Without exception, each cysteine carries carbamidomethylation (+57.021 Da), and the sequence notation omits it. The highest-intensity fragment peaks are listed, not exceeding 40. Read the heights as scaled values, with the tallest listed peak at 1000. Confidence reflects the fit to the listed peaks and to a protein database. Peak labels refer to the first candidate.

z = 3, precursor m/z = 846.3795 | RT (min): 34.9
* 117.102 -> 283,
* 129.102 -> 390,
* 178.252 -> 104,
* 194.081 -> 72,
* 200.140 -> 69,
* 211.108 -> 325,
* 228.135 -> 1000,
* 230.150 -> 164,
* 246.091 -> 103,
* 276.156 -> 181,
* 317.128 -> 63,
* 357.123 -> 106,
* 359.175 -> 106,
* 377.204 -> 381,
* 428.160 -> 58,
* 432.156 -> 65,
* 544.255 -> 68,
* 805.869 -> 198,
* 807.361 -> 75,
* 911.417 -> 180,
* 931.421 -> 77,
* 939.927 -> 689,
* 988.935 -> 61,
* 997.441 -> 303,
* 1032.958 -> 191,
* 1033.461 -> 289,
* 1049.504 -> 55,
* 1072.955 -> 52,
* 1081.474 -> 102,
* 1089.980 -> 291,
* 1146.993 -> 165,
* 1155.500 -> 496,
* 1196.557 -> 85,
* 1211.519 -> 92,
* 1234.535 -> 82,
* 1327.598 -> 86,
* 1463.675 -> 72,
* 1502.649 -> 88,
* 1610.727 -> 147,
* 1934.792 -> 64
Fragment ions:
mz,ion
276.16,y2 +KE
377.20,y3 +T
1196.56,y10
1327.60,y11 +M
911.42,y15^2+
939.93,y16^2+ +G
997.44,y17^2+ +D
1032.96,y18^2+ +A
1089.98,y19^2+ +N
1155.50,y20^2+ +M
228.14,b2 +VQ
359.18,b3 +M
544.26,b5 +NA
931.42,y16-NH3^2+
988.94,y17-NH3^2+
1081.47,y19-NH3^2+
1146.99,y20-NH3^2+
211.11,b2-NH3
200.14,a2
230.15,internal-TK
246.09,internal-MN
317.13,internal-MNA
432.16,internal-MNAD
1033.46,y18^2+ M+1
Potential peptides:
1) VQMNADGPNPWMLRSCTSDTKE	0.99
Bond coverage: 10 of 21 | Species: Homo sapiens | Observed mass: 2536.117 Da

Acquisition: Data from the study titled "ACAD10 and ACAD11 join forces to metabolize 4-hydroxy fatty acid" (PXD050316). The sample was sourced from Homo sapiens. Sample conditions: material: cell lysate affinity pull-down; extract: anti-HA pull-down. Proteolysis: Glu-C. Precursors were fragmented using HCD; instrument: Orbitrap Fusion Lumos.